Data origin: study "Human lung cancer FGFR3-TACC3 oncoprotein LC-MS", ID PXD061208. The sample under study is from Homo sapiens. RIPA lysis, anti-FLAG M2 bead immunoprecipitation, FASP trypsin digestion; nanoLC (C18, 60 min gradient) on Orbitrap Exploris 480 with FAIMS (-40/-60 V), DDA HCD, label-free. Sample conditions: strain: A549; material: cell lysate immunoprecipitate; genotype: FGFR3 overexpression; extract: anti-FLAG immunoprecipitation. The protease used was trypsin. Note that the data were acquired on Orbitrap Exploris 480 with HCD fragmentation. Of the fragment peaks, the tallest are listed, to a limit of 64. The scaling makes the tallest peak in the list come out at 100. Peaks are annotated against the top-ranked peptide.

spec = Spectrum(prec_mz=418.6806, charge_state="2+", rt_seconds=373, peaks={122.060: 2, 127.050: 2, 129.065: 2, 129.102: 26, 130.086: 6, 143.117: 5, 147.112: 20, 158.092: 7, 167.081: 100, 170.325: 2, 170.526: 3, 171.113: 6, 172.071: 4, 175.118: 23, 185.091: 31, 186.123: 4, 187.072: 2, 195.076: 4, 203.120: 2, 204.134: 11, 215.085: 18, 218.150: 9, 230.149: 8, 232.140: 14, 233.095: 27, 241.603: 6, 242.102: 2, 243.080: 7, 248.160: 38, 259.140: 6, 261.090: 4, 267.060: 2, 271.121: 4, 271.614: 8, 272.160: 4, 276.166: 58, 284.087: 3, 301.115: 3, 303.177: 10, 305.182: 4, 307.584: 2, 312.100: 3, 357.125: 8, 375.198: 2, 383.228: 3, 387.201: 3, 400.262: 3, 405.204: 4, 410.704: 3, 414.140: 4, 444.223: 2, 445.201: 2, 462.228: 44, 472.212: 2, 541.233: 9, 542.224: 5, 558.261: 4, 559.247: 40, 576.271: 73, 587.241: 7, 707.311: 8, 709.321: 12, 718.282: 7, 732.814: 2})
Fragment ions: 175.118 -> y(1) | 276.166 -> y(2) | 405.204 -> y(3) | 462.228 -> y(4) | 576.271 -> y(5) | 707.311 -> y(6) | 261.090 -> b(2) | 158.092 -> y(1)-NH3 | 259.140 -> y(2)-NH3 | 387.201 -> y(3)-H2O | 444.223 -> y(4)-H2O | 445.201 -> y(4)-NH3 | 558.261 -> y(5)-H2O | 559.247 -> y(5)-NH3 | 243.080 -> b(2)-H2O | 357.125 -> b(3)-H2O | 414.140 -> b(4)-H2O | 233.095 -> a(2) | 172.071 -> internal NG | 187.072 -> internal GE | 301.115 -> internal NGE
Best match: EMNGETR - 99%
Modified residues: none; Elemental formula: C31H53N11O14S; Calculated mass: 835.3494 Da; Error: -3.3 ppm; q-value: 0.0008; Protein: Nucleolar RNA helicase 2 (DDX21, Q9NR30); Location: 138-144; Species: Homo sapiens; Observed mass: 835.347 Da; Order not fixed by the main ion series: none